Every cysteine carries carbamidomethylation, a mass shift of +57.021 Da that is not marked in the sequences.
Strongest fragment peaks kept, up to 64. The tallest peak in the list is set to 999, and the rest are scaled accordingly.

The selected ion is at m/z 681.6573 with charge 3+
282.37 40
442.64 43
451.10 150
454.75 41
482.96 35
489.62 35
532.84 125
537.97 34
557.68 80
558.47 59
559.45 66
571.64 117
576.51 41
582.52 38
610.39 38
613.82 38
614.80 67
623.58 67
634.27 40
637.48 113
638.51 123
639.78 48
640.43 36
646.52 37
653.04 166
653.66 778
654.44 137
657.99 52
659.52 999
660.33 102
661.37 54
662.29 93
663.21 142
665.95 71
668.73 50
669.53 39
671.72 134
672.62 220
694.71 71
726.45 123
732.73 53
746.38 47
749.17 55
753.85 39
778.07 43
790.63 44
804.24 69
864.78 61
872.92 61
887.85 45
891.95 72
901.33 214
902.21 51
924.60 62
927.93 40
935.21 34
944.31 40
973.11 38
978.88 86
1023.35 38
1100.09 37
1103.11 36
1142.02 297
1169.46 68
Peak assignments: 901.33 y9+; 451.10 y9++; 532.84 y10++ +Y; 639.78 y12++ +DV; 927.93 y17++; 571.64 b10++; 902.21 y9+ iso1
Hits:
#1 MGM(ox)TEKADVYPQSLSGGQK	75%
#2 M(ox)GMTEKADVYPQSLSGGQK	10%
Localization is not certain.
Protein match: Amino acid ABC transporter ATP-binding protein (PAAT family) (C8U37_11458, A0A2T5IHL4); Protein's organism: Trichococcus patagoniensis; Observed mass: 2041.950 Da

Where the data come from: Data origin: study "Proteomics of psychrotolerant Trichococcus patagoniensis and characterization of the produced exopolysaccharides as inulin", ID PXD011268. The material is from Trichococcus patagoniensis. Sample details: strain: DSM 18806T; material: cells; treatment: growth at 30 °C; extract: French press lysate, in-gel tryptic digest; fraction: gel slice c. Protease: trypsin. MS instrument: LTQ Orbitrap | fragmentation: CID. Fragment tolerance: 0.5 m/z.